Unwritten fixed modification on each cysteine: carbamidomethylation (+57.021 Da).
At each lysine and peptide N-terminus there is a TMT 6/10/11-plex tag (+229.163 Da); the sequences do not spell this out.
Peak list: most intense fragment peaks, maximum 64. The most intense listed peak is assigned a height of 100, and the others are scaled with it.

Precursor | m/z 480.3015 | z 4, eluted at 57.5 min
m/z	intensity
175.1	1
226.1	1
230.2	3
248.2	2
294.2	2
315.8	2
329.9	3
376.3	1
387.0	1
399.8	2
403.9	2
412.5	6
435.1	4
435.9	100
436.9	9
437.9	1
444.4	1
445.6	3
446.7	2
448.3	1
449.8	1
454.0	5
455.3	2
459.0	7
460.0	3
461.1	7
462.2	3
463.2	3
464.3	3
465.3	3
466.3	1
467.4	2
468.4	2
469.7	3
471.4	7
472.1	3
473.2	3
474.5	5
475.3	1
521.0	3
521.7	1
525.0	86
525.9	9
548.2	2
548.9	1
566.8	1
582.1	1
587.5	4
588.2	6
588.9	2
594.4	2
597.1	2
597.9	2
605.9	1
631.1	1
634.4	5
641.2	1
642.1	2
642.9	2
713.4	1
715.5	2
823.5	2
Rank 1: KAPDPQPPPRK - 98%
Formula: C79[13C]12H151N20[15N]3O21
Calculated monoisotopic mass: 1917.1769 Da
Precursor mass error: +0.0 ppm
Intensity explained: 56%
Bond coverage: 3 of 10
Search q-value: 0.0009
Protein match: Protein PRRC2B (PRRC2B, Q5JSZ5)
Location: 447-457
Protein's organism: Homo sapiens
Neutral mass: 1917.177 Da
Fragment annotation: {"y5++": 412.5, "b4++": 435.9, "y7++": 525.0, "b1": 587.5}

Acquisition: The sample comes from Homo sapiens. Proteolytic enzyme: trypsin. These are CID spectra acquired on Orbitrap Fusion. Fragment tolerance: 0.5 m/z.